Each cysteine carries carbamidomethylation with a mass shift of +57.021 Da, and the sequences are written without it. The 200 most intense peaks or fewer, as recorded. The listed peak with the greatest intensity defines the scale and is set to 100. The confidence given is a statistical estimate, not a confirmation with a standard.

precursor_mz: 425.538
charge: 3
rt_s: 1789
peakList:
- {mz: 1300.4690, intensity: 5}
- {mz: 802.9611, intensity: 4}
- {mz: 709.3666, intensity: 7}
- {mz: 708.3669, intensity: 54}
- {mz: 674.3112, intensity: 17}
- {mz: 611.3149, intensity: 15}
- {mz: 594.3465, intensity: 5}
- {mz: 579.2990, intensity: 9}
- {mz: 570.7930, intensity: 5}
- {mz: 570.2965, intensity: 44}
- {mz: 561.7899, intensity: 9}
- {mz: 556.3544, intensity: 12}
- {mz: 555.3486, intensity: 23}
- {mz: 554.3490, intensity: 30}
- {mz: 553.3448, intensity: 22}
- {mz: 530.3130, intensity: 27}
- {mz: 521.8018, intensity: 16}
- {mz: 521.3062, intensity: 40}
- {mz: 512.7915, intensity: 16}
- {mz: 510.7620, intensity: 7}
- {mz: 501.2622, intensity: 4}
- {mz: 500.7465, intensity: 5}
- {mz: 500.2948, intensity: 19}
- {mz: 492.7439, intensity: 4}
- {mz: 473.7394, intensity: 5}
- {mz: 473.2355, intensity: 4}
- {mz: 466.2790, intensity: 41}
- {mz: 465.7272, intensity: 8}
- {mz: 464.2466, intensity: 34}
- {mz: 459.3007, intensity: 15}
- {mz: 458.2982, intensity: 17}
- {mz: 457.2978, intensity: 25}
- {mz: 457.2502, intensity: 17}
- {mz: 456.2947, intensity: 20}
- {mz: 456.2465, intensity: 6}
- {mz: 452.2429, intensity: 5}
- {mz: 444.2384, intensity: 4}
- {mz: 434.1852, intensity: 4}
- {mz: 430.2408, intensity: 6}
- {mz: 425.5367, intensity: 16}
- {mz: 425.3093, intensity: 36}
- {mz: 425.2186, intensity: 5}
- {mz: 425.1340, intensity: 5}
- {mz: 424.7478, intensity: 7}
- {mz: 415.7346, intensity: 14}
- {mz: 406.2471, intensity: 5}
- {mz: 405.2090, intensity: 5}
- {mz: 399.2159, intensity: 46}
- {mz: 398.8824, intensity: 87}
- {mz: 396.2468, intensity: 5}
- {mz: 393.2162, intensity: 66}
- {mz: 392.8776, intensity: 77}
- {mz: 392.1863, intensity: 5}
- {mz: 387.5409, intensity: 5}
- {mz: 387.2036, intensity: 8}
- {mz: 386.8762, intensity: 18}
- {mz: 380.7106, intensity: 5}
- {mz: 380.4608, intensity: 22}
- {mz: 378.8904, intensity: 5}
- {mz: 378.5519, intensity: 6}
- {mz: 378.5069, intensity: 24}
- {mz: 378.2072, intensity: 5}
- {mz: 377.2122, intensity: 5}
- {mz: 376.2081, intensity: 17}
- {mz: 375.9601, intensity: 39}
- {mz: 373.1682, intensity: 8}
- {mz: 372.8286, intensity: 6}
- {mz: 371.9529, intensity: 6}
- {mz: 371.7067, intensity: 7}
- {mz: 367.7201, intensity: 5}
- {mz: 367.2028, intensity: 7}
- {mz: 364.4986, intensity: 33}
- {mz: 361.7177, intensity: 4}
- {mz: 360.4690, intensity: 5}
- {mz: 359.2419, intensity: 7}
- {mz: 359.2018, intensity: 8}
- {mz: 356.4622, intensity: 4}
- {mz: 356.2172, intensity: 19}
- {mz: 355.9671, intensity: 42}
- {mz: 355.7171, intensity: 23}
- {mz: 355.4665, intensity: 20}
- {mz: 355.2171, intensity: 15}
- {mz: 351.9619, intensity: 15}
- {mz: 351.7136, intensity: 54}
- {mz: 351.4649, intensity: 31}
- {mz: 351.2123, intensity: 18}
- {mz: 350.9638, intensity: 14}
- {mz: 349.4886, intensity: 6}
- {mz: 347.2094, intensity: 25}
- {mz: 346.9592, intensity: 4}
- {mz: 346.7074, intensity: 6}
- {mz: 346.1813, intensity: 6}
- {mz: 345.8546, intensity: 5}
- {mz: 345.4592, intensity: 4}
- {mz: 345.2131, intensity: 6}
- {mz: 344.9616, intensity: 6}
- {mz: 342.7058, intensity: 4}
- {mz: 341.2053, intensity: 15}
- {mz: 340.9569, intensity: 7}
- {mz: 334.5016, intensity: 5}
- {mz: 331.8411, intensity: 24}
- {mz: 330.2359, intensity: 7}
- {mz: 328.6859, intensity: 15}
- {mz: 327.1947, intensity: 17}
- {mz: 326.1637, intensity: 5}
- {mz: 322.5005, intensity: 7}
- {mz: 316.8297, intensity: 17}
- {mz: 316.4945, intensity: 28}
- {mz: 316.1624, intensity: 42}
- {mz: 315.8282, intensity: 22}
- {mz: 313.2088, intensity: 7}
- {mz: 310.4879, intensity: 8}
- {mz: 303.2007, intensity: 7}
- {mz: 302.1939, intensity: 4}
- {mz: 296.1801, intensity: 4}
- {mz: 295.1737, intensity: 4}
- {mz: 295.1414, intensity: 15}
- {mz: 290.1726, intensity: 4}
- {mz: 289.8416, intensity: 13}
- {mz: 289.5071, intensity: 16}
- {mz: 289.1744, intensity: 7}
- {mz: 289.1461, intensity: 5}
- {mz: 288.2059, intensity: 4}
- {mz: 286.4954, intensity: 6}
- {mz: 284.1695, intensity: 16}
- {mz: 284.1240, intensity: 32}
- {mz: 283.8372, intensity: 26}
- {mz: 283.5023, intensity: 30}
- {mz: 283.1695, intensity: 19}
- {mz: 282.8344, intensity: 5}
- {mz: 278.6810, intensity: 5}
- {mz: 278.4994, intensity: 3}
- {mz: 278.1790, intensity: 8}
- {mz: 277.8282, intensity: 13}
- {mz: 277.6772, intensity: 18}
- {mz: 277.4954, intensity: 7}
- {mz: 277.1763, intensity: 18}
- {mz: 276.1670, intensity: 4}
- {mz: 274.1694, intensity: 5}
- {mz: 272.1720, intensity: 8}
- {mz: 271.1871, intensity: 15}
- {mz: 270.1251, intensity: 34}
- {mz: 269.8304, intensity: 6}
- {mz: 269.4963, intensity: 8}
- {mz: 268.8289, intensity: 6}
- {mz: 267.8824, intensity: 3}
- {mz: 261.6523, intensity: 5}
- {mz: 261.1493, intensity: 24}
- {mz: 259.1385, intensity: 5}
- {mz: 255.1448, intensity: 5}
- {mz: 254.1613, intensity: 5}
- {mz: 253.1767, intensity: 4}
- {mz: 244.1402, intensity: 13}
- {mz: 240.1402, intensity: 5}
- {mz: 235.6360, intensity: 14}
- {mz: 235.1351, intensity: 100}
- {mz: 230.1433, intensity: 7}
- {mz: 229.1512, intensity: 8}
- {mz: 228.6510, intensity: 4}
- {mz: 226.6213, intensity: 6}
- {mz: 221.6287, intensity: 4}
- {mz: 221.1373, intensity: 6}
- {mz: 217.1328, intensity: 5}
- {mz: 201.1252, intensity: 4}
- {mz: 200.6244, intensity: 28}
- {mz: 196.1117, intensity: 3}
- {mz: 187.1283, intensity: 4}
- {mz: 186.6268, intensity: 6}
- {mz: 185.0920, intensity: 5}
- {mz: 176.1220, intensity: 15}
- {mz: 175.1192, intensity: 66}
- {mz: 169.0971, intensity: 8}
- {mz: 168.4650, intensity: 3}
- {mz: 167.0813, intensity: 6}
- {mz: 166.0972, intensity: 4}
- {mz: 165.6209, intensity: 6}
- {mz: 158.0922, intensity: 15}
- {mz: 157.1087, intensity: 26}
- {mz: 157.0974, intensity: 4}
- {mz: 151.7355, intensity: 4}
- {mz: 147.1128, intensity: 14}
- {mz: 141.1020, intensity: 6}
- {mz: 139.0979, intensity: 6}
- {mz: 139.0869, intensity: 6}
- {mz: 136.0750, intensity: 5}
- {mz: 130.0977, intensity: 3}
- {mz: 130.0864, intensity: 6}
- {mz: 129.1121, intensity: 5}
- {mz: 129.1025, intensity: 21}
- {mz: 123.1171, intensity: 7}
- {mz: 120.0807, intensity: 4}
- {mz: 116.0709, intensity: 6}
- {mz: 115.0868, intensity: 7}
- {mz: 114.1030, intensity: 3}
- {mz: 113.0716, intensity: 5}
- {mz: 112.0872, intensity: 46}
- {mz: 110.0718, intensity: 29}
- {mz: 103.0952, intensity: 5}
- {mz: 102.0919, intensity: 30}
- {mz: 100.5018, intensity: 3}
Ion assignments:
175.1192	y1+ +R
276.1670	y2+ +T
464.2466	y4+ +ST
611.3149	y5+ +F
708.3669	y6+ +P
244.1402	b2+ +RS
200.6244	b3++ +R
284.1240	b4++ +S[Phospho]
157.1087	y1-H2O+
158.0922	y1-NH3+
259.1385	y2-NH3+
359.2018	y3-H2O+
510.7620	y9-H3PO4++
235.1351	b4-H3PO4++
129.1121	a1+
392.8776	parent-H3PO4+++
425.5367	parent+++
112.0872	immonium R-NH3
120.0807	immonium F
176.1220	y1+ isotope
201.1252	b3++ isotope
235.6360	b4-H3PO4++ isotope
709.3666	y6+ isotope
Leading candidate: RSRS[Phospho]PFSTTR
Posterior probability: 99%
Alternative assignments: none
Mods: phosphorylation on S4; Calculated mass: 1273.5928 Da; Share of listed intensity explained: 21%; Backbone bonds with an ion: 7 of 9; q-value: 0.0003; Protein match: E3 ubiquitin-protein ligase Praja-1 (PJA1, Q8NG27); Protein positions: 67-76; Species: Homo sapiens; Observed mass: 1273.592 Da; Order not fixed by the main ion series: R1-S2, S7-T8

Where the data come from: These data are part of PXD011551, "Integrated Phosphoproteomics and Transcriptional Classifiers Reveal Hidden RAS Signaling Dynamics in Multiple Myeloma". The sample analysed here came from Homo sapiens. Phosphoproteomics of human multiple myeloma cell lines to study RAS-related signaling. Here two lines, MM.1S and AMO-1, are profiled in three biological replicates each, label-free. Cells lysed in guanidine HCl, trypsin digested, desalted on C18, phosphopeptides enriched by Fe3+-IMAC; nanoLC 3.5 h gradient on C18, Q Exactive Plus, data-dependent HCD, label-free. Sample details: health: multiple myeloma; strain: AMO-1; extract: phosphopeptide enrichment (Fe3+-IMAC). Digestion of the proteins employed trypsin. Fragmentation by HCD; spectra measured on Q Exactive Plus.